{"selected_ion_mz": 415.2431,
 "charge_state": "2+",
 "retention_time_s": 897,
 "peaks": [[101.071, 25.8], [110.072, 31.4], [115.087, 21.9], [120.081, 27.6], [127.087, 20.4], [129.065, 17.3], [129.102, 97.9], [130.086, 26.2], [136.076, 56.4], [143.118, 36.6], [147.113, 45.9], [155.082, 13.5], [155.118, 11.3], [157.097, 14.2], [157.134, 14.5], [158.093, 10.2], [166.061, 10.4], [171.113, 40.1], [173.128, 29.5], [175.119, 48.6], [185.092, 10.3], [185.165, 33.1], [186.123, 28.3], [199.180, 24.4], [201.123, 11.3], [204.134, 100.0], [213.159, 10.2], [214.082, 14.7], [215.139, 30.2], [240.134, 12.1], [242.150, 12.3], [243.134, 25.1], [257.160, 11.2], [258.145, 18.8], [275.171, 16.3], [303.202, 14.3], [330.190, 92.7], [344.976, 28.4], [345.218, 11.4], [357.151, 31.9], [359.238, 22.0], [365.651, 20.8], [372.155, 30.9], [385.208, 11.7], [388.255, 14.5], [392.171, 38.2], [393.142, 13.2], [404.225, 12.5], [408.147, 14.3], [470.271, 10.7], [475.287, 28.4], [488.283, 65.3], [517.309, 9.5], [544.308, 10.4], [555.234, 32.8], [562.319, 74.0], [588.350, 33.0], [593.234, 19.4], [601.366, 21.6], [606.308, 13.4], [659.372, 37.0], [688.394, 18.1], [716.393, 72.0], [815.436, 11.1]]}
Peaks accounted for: 101.071 = Imm-Q | 129.102 = y1-H2O | 130.086 = y1-NH3 | 143.118 = a2 | 147.113 = y1 | 171.113 = b2 | 257.160 = y2-H2O | 258.145 = y2-NH3 | 275.171 = y2 | 330.190 = y6^2 | 385.208 = internal PSSL | 388.255 = y3 | 475.287 = y4 | 544.308 = y5-H2O | 562.319 = y5 | 659.372 = y6 | 716.393 = y7
Call: LGPSSLQK
Chance of being right: 99%
Modifications: none
Share of listed intensity explained: 37%
Backbone bonds with an ion: 7 of 7
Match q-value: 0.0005
Measured neutral mass: 828.472 Da

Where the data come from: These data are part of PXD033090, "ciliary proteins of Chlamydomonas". The sample under study is from Chlamydomonas reinhardtii. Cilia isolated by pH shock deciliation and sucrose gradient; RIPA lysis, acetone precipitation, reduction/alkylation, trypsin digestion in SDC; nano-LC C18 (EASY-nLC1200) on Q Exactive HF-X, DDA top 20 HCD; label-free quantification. The sample: strain: 21gr (CC-1690, mt+); genotype: wild type; material: cilia. The digest was prepared with trypsin. Ion dissociation was performed by HCD.